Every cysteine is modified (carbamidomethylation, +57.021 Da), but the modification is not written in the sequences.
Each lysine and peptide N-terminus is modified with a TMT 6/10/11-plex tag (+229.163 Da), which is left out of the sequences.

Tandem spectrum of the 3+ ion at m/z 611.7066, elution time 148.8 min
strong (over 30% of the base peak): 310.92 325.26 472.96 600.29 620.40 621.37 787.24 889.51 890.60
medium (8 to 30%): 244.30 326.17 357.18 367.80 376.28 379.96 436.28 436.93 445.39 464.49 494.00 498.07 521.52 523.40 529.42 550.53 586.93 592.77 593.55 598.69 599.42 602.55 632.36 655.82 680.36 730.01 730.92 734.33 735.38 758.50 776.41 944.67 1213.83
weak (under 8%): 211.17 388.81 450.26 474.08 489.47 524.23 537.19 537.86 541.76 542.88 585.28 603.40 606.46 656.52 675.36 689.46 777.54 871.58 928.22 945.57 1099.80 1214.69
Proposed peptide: QVAFTLPLNPFK
Probability: 99%
PTMs: only the fixed ones
Molecular formula: C83[13C]8H143N17[15N]2O20
Calculated monoisotopic mass: 1832.0966 Da
Error: +0.8 ppm
Share of listed intensity explained: 57%
Bonds covered: 8 of 11
Organism: Paratrimastix pyriformis
Precursor neutral mass: 1832.098 Da
Order taken from the database: Q1-F4
Ion assignments:
m/z 472.96: y(6)^2
m/z 620.40: y(3)
m/z 889.51: b(6)
m/z 890.60: b(6) M+1
m/z 621.37: y(3) M+1
m/z 310.92: y(3)^2
m/z 436.28: b(6)-18^2
m/z 550.53: b(8)^2
m/z 494.00: b(7)^2
m/z 376.28: y(1)
m/z 734.33: y(4)
m/z 445.39: b(6)^2
m/z 944.67: y(6)
m/z 367.80: y(4)^2
m/z 523.40: y(2)
m/z 735.38: y(4) M+1
m/z 758.50: b(5)-18
m/z 529.42: y(7)^2
m/z 776.41: b(5)
m/z 1213.83: b(9)
m/z 655.82: b(10)^2
m/z 675.36: b(4)
m/z 871.58: b(6)-18
m/z 1099.80: b(8)
m/z 1214.69: b(9) M+1
m/z 524.23: y(2) M+1
m/z 945.57: y(6) M+1

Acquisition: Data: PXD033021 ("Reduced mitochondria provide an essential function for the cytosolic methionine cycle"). Sample organism: Paratrimastix pyriformis. Differential centrifugation fractions (9 pellets plus cytosol); SP3 trypsin digestion; TMT10plex labelling; pooled and high-pH reversed-phase fractionated into 8 fractions; nanoLC on 50 cm EASY-Spray column, Orbitrap Fusion SPS-MS3. Digest: trypsin. Instrument: Orbitrap Fusion, CID. The fragment scans are low resolution (about ±0.5 m/z).